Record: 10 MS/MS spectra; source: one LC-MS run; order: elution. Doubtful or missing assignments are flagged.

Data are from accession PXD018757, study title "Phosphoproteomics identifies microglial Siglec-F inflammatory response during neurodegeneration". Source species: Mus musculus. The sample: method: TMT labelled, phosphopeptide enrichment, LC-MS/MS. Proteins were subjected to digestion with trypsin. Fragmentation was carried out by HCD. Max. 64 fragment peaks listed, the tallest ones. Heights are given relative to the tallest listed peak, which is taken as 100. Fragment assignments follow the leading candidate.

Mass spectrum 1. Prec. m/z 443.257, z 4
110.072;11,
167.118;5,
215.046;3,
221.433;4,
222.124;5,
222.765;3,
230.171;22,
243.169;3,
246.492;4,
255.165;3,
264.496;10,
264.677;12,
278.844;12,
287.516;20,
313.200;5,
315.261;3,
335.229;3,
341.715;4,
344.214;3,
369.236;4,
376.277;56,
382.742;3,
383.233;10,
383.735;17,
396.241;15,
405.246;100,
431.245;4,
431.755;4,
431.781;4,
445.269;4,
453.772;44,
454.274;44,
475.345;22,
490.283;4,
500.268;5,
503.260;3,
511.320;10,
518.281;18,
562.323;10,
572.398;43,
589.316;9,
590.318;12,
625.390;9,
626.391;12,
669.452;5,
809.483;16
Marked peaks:
y1: 376.28
y2: 475.35
y3: 572.40
y4: 669.45
y4^2: 335.23
b3^2: 264.68
b4^2: 313.20
b3-NH3: 511.32
b6-H3PO4: 809.48
b6-H3PO4^2: 405.25
b7-H3PO4^2: 453.77
intact tag: 230.17
b7-H3PO4^2 iso1: 454.27
Leading candidate: (+229.16)-RAAPTT(+79.97)PPPPVK(+229.16) (85%); else (+229.16)-RAAPT(+79.97)TPPPPVK(+229.16) (10%)
Localization is not certain.
Modifications: a TMT 6/10/11-plex tag on the N-terminus, phosphorylation on T6 and a TMT 6/10/11-plex tag on K12
Monoisotopic mass: 1769.0007 Da
Explained intensity: 62%
Organism: Mus musculus

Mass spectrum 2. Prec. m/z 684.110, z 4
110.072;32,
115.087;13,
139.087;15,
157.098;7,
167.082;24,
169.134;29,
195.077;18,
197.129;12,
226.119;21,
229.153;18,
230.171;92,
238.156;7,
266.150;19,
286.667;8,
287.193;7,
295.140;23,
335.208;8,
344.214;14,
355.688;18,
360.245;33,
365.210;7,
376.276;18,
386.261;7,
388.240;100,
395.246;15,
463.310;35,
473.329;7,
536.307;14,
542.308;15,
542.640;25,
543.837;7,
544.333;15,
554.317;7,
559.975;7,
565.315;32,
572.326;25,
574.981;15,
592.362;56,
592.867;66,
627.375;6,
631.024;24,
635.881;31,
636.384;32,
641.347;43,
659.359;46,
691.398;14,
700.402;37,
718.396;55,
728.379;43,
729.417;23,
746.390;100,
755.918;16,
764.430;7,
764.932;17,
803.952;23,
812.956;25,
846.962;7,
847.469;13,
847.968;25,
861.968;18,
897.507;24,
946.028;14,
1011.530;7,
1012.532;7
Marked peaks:
y1: 376.28
y2: 463.31
y4: 729.42
y4^2: 365.21
y5^2: 543.84
y6^3: 395.25
y7^2: 635.88
y8^2: 700.40
y9^2: 764.43
y10^2: 812.96
y10^3: 542.31
b1: 287.19
b2: 388.24
b4: 572.33
b5: 659.36
b6: 746.39
y8-H2O^2: 691.40
y9-NH3^2: 755.92
y10-H2O^2: 803.95
y11-H3PO4^2: 847.47
b4-H2O: 554.32
b5-H2O: 641.35
b6-H2O: 728.38
b9-H3PO4: 1011.53
a2: 360.25
a4: 544.33
a6: 718.40
int(PV-CO): 169.13
int(PV): 197.13
int(PQ): 226.12
imm(H): 110.07
intact tag: 230.17
y10^3 iso1: 542.64
y7^2 iso1: 636.38
y11-H3PO4^2 iso1: 847.97
b9-H3PO4 iso1: 1012.53
Leading candidate: (+229.16)-GTPSSSPVS(+79.97)PQESPK(+229.16)HESK(+229.16) (98%)
Modifications: a TMT 6/10/11-plex tag on the N-terminus, phosphorylation on S9, a TMT 6/10/11-plex tag on K15 and a TMT 6/10/11-plex tag on K19
Monoisotopic mass: 2732.3991 Da
Explained intensity: 67%
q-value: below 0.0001
Organism: Mus musculus

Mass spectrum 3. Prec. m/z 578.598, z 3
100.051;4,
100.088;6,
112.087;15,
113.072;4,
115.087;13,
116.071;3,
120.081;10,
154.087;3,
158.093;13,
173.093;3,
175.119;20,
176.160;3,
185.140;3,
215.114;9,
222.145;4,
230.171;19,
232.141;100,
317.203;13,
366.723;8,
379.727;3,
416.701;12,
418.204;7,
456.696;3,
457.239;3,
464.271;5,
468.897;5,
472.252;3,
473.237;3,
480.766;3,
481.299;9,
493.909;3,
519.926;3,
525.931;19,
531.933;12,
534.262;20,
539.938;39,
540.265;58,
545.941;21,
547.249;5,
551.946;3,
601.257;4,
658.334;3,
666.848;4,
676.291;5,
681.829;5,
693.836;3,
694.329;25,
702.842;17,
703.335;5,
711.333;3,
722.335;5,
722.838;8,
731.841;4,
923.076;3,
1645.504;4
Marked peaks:
y1: 175.12
y2: 232.14
y4: 418.20
y5: 547.25
y6: 676.29
y7^2: 416.70
b1: 317.20
b2: 464.27
y1-NH3: 158.09
y2-NH3: 215.11
b6-H3PO4^2: 480.77
b10-H3PO4^2: 702.84
precursor-H3PO4^3: 545.94
imm(R-NH3): 112.09
imm(F): 120.08
intact tag: 230.17
Leading candidate: (+229.16)-SFS(+79.97)RDREEADGR (99%)
Modifications: a TMT 6/10/11-plex tag on the N-terminus and phosphorylation on S3
Monoisotopic mass: 1732.7733 Da
Explained intensity: 46%
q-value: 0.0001
Organism: Mus musculus

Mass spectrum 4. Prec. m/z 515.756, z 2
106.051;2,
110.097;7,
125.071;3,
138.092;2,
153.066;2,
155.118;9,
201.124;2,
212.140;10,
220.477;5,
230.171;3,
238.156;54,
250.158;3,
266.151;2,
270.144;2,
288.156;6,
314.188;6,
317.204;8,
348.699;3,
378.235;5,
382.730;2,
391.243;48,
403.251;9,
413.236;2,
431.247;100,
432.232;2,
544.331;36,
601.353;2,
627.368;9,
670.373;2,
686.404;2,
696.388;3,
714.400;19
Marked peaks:
y1: 106.05
b1: 317.20
b2: 431.25
b3: 544.33
y2-H2O: 201.12
y3-H2O: 288.16
b2-H2O: 413.24
b4-H3PO4: 627.37
b5-H3PO4: 714.40
a2: 403.25
intact tag: 230.17
Leading candidate: (+229.16)-SNIT(+79.97)SLS (55%); else (+229.16)-SNITS(+79.97)LS (40%)
Localization is not certain.

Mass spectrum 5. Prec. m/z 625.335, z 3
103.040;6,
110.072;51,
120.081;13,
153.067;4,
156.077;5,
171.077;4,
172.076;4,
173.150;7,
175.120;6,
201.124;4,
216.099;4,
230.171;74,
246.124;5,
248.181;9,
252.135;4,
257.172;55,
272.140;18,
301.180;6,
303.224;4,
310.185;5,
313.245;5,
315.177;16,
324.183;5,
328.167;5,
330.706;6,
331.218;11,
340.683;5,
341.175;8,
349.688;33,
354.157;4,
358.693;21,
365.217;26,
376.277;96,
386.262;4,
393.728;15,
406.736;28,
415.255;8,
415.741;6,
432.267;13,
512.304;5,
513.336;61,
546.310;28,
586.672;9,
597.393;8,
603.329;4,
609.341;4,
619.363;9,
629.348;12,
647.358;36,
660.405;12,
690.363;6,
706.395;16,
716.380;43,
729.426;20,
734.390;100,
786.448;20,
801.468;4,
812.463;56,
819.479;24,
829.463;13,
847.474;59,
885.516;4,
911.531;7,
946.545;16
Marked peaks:
y1: 376.28
y2: 513.34
y2^2: 257.17
y3: 660.41
y3^2: 330.71
b1: 331.22
b2: 432.27
b3: 546.31
b4: 647.36
b5: 734.39
b6: 847.47
b7: 946.55
y4-H3PO4: 729.43
y4-H3PO4^2: 365.22
y5-H3PO4^2: 415.74
b4-H2O: 629.35
b5-H2O: 716.38
b6-H2O: 829.46
a1: 303.22
a4: 619.36
a5: 706.40
a6: 819.48
int(SL): 201.12
int(TN): 216.10
imm(H): 110.07
imm(F): 120.08
intact tag: 230.17
Leading candidate: (+229.16)-TTNTSLVTS(+79.97)FHK(+229.16) (98%)
Modifications: a TMT 6/10/11-plex tag on the N-terminus, phosphorylation on S9 and a TMT 6/10/11-plex tag on K12
Monoisotopic mass: 1872.9752 Da
Explained intensity: 69%
Organism: Mus musculus

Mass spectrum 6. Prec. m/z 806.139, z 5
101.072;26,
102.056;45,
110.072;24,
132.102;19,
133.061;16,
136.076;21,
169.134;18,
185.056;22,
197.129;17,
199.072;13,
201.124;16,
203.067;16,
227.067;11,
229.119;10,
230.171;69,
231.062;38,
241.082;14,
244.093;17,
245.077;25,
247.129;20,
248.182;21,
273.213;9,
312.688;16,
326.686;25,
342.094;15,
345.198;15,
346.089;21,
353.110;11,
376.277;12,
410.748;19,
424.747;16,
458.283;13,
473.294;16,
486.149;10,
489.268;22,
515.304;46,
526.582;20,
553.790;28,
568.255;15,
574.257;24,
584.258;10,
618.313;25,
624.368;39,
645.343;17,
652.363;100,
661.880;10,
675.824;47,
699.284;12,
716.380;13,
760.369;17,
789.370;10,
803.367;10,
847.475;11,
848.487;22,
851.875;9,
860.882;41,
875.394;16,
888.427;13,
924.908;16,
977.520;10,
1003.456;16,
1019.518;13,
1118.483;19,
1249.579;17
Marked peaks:
y1: 132.10
y2: 247.13
y5: 847.48
y7: 1019.52
y9: 1249.58
b1: 345.20
b2: 458.28
b3: 515.30
b4: 652.36
b4^2: 326.69
b6: 848.49
b6^2: 424.75
b7: 977.52
b7^2: 489.27
b8^2: 553.79
b9^2: 618.31
b10^2: 675.82
y2-H2O: 229.12
b13-H3PO4^2: 803.37
b14-H3PO4^2: 860.88
b15-H3PO4^2: 924.91
a4: 624.37
int(PV-CO): 169.13
int(PV): 197.13
int(DD-CO): 203.07
int(ED-H2O): 227.07
int(DD): 231.06
int(DQ): 244.09
int(ED): 245.08
int(DDD): 346.09
int(DK(+229.16)): 473.29
int(PVEEE): 584.26
int(DGDK(+229.16)): 645.34
int(PVEEED): 699.28
int(DK(+229.16)DQ): 716.38
imm(Q): 101.07
imm(E): 102.06
imm(H): 110.07
intact tag: 230.17
Leading candidate: (+229.16)-DLGHPVEEEDES(+79.97)GDQEDDDDEIDDGDK(+229.16)DQDI (99%)
Modifications: a TMT 6/10/11-plex tag on the N-terminus, phosphorylation on S12 and a TMT 6/10/11-plex tag on K27
Monoisotopic mass: 4025.6225 Da
Explained intensity: 72%
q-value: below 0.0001
Organism: Mus musculus

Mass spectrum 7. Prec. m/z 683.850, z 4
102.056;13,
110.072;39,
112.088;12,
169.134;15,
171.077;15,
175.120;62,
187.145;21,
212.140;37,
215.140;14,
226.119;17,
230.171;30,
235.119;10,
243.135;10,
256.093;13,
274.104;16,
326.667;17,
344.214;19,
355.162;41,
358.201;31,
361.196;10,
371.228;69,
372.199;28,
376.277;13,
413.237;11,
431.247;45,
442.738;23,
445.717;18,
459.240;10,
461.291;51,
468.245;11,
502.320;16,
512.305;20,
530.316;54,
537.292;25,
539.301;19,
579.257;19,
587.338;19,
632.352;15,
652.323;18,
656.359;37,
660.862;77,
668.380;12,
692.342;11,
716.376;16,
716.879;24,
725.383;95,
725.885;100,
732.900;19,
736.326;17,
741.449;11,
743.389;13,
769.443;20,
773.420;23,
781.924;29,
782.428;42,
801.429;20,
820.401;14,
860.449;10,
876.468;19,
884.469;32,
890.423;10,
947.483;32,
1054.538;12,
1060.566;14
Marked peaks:
y1: 175.12
y4: 537.29
y9^2: 539.30
y11^2: 632.35
y12^2: 660.86
y13^2: 725.38
y14^2: 781.92
b1: 344.21
b2: 431.25
b3: 530.32
b4: 587.34
y6-NH3: 773.42
y7-NH3: 860.45
y8-NH3: 947.48
y9-NH3: 1060.57
y13-H2O^2: 716.38
b2-H2O: 413.24
b3-H2O: 512.31
b5-H3PO4: 656.36
b5-H2O: 736.33
b6-H3PO4: 769.44
b7-H3PO4: 884.47
a3: 502.32
int(TI-CO): 187.15
int(TI): 215.14
int(PH): 235.12
int(IE): 243.14
int(EGS-H2O): 256.09
int(EGS): 274.10
imm(E): 102.06
imm(H): 110.07
imm(R-NH3): 112.09
intact tag: 230.17
y13-H2O^2 iso1: 716.88
y13^2 iso1: 725.89
y14^2 iso1: 782.43
Leading candidate: (+229.16)-NSVGS(+79.97)LDSTIEGSVISSPRPHQR (98%)
Modifications: a TMT 6/10/11-plex tag on the N-terminus and phosphorylation on S5
Monoisotopic mass: 2731.3493 Da
Explained intensity: 64%
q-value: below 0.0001
Organism: Mus musculus

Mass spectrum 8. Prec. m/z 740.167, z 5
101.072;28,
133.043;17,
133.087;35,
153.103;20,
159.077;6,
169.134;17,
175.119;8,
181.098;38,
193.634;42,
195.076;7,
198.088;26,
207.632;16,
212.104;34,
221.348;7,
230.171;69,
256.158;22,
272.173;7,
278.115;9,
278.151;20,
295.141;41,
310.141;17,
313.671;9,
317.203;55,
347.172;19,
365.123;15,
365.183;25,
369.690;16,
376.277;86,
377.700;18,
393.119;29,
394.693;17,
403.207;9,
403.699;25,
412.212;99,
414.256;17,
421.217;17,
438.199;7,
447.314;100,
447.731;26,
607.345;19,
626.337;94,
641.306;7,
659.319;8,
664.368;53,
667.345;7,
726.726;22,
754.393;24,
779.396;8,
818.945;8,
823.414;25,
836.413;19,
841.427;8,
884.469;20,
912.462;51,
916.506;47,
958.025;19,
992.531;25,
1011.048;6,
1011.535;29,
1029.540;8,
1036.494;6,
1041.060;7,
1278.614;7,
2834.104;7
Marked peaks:
y1: 376.28
y2: 447.31
y3: 607.35
y4: 664.37
y5: 779.40
y6: 836.41
y8: 1036.49
y10: 1278.61
y13^2: 916.51
b1: 317.20
b2: 414.26
b4: 626.34
b5: 754.39
b6: 841.43
b7: 912.46
b8: 1011.54
y14-H3PO4^2: 958.03
b6-H2O: 823.41
a7: 884.47
int(SA): 159.08
int(PN): 212.10
int(PPD): 310.14
int(PNT(+79.97)): 393.12
int(PPDQ): 438.20
imm(Q): 101.07
imm(C(cam)): 133.04
intact tag: 230.17
Leading candidate: (+229.16)-SPPDQSAVPNT(+79.97)PPST(+79.97)PVK(+229.16)LEEAGDGC(+57.02)AK(+229.16) (80%); else (+229.16)-SPPDQSAVPNTPPS(+79.97)T(+79.97)PVK(+229.16)LEEAGDGC(+57.02)AK(+229.16) (15%)
Localization is not certain.

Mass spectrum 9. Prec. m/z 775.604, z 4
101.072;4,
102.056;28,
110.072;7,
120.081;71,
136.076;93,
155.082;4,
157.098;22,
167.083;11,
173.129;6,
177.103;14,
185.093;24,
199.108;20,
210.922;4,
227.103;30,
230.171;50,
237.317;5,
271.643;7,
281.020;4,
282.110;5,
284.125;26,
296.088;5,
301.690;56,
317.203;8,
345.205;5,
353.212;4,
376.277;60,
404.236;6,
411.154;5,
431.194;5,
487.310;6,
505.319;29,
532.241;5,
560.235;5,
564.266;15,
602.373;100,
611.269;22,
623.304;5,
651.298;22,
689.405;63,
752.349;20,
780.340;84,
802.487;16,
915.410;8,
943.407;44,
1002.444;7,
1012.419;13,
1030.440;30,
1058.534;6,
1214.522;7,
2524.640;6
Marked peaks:
y1: 376.28
y2: 505.32
y3: 602.37
y3^2: 301.69
y4: 689.41
y4^2: 345.21
y5: 802.49
b1: 317.20
b2: 404.24
b3: 564.27
b4: 651.30
b5: 780.34
b6: 943.41
b7: 1030.44
b9: 1214.52
y2-H2O: 487.31
b7-H2O: 1012.42
a4: 623.30
a5: 752.35
a6: 915.41
a7: 1002.44
int(SP-CO): 157.10
int(SP-H2O): 167.08
int(SP): 185.09
int(PE-CO): 199.11
int(PE): 227.10
int(PEG): 284.13
int(PEGF): 431.19
int(PEGFE): 560.24
imm(E): 102.06
imm(F): 120.08
imm(Y): 136.08
intact tag: 230.17
Leading candidate: (+229.16)-SSC(+57.02)SEYSPSIES(+79.97)DPEGFEISPEK(+229.16) (85%); else (+229.16)-SSC(+57.02)SEYSPS(+79.97)IESDPEGFEISPEK(+229.16) (10%)
Localization is not certain.
Modifications: a TMT 6/10/11-plex tag on the N-terminus, carbamidomethylation on C3, phosphorylation on S12 and a TMT 6/10/11-plex tag on K23
Monoisotopic mass: 3098.3721 Da
Explained intensity: 90%
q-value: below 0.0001
Organism: Mus musculus

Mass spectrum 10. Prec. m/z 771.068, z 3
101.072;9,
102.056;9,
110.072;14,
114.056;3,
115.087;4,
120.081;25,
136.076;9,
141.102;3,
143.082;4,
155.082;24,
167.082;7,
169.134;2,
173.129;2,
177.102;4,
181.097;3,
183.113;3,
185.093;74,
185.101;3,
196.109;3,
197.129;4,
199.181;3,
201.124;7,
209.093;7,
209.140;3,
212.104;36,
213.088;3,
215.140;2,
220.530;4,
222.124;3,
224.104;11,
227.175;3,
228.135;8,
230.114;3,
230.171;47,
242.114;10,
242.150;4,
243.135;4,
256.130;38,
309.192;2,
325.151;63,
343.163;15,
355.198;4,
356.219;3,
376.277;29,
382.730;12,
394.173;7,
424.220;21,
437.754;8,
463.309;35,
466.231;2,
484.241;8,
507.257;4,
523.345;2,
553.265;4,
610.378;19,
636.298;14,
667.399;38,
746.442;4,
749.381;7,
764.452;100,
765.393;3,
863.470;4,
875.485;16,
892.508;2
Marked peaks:
y1: 376.28
y2: 463.31
y3: 610.38
y4: 667.40
y5: 764.45
y5^2: 382.73
y6: 892.51
b1: 114.06
b2: 185.09
b3: 256.13
b4: 343.16
y5-H2O: 746.44
y6-NH3: 875.49
y6-H2O^2: 437.75
b2-H2O: 167.08
b4-H2O: 325.15
b5-H2O: 424.22
a3: 228.14
precursor-NH3^3: 765.39
int(AA-CO): 115.09
int(AA): 143.08
int(PG): 155.08
int(VT-CO): 173.13
int(VT-H2O): 183.11
int(LL-CO): 199.18
int(VT): 201.12
int(AAS-H2O): 212.10
int(LE-CO): 215.14
int(PGS-H2O): 224.10
int(LL): 227.18
int(AAS): 230.11
int(PGS): 242.11
int(LQ): 242.15
int(LE): 243.14
int(PGSL): 355.20
int(LEL): 356.22
int(PGSLE): 484.24
imm(Q): 101.07
imm(E): 102.06
imm(F): 120.08
intact tag: 230.17
Leading candidate: (+42.01)-AAASVTS(+79.97)PGSLELLQPGFSK(+229.16) (70%); else (+42.01)-AAASVTSPGS(+79.97)LELLQPGFSK(+229.16) (20%); else (+42.01)-AAASVT(+79.97)SPGSLELLQPGFSK(+229.16) (5%)
Localization is not certain.
Organism: Mus musculus